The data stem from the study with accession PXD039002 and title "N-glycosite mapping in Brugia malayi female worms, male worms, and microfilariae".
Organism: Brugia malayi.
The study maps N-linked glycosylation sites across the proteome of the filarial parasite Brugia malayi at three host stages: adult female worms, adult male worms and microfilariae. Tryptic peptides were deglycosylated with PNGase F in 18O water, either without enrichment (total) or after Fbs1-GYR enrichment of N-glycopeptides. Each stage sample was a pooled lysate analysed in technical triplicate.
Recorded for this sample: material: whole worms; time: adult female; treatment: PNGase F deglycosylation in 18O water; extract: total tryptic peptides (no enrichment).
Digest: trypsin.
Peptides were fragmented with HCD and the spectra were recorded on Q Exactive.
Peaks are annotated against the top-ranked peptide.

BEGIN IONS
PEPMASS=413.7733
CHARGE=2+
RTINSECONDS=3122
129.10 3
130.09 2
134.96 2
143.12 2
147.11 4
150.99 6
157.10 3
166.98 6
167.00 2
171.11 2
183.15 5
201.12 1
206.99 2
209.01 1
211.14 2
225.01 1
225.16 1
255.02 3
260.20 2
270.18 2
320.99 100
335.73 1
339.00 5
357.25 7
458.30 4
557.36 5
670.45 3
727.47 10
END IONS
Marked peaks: y1 at 147.11, y2 at 260.20, y3 at 357.25, y4 at 458.30, y5 at 557.36, y6 at 670.45, y6 2+ at 335.73, y7 at 727.47, b2 at 157.10, b3 at 270.18, y1-NH3 at 130.09, a2 at 129.10
Sequence: VGIVTPIK
Certainty: secure
Cleavages seen: 7 of 7
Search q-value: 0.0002
Protein: Vitellogenin domain-containing protein (Bm14109, A0A4E9FEZ1)
Protein positions: 993-1000
Observed mass: 825.532 Da
Residues the ladder does not order: none